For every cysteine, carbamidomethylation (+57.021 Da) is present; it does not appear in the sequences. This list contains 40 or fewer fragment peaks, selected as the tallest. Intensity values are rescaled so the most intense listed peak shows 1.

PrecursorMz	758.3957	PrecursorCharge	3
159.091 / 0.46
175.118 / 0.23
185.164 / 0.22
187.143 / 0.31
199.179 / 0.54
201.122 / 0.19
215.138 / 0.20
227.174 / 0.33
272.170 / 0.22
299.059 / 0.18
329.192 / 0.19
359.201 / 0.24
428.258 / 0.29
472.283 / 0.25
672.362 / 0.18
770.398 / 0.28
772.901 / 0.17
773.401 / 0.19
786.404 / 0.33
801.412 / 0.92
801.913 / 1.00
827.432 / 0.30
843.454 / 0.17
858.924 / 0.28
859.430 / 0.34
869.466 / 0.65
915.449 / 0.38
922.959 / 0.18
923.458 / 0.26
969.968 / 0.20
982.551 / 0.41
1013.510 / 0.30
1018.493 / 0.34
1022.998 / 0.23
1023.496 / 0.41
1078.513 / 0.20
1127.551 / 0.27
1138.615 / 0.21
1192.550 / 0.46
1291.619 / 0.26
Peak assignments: y1 +R = 175.118; y2 +P = 272.170; y3 +S = 359.201; y4 +L = 472.283; y6 +AE = 672.362; y7 +N = 786.404; y8 +E = 915.449; y9 +Y = 1078.513; y10 +N = 1192.550; y11 +V = 1291.619; b7 = 770.398; b8 +V = 869.466; b9 +I = 982.551; b14 2+ = 801.412; b14 2+ isotope = 801.913
Proposed sequence: KPTLSDQVIVNYENAELSPR
Assignment confidence: 99%
Elemental formula: C99H161N27O34 | Precursor error: -2.0 ppm | Intensity explained: 47% | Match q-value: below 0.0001 | Protein: Si:ch211-175m2.5 (si:ch211-175m2.5, A0A671VQT3) | Taxon: Sparus aurata | Residues the ladder does not order: K1-Q7, A15-E16

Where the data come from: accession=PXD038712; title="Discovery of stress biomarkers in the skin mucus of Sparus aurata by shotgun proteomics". Organism: Sparus aurata. Recorded for this sample: material: skin mucus; treatment: repeated net-handling. Peptides were generated by digestion with trypsin. The instrument used was Q Exactive.